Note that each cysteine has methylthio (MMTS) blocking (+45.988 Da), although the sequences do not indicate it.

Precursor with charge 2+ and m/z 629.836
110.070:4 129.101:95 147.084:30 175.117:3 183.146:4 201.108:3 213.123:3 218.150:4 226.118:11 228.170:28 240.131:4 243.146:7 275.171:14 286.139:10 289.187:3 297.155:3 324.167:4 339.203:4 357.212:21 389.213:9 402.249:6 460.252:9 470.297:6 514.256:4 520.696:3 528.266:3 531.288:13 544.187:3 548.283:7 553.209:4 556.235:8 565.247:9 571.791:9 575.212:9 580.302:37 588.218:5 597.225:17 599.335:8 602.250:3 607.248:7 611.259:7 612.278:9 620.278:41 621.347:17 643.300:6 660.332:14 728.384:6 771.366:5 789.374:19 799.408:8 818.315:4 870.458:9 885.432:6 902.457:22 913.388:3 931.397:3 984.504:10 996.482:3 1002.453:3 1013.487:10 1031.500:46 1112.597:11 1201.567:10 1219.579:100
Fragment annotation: y_9 at 1031.500, y_10²⁺ at 580.302, b_2 at 228.170, y_8 at 902.457, b_3 at 357.212, y_7 at 789.374, y_2 at 275.171, y_6 at 660.332, y_5 at 531.288, b_10 at 1112.597, b_9 at 984.504, y_9-H2O at 1013.487, b_8 at 870.458, y_3 at 389.213, y_4 at 460.252, y_10-NH3²⁺ at 571.791, b_5 at 599.335, int(NK) at 243.146, b_10-NH3²⁺ at 548.283, y_8-NH3 at 885.432, y_6-NH3 at 643.300, b_4 at 470.297, b_6 at 728.384, y_7-H2O at 771.366, y_5-NH3 at 514.256, b_3-H2O at 339.203
Potential peptides:
  VKELEEAANKQ (firm, 99%)
Elemental formula: C53H91N15O20 | Calculated mass: 1257.6565 Da | Bonds covered: 10 of 10 | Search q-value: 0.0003 | Organism: Heligmosomoides polygyrus | Precursor neutral mass: 1257.657 Da | Order not fixed by the main ion series: none

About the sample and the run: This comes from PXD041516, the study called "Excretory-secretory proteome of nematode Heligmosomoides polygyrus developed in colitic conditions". The sample comes from Heligmosomoides polygyrus bakeri. Sample conditions: material: excretory-secretory products; time: L4 stage (6 days post infection). Peptides were produced with trypsin as the protease. Analysis was carried out on LTQ Orbitrap Elite.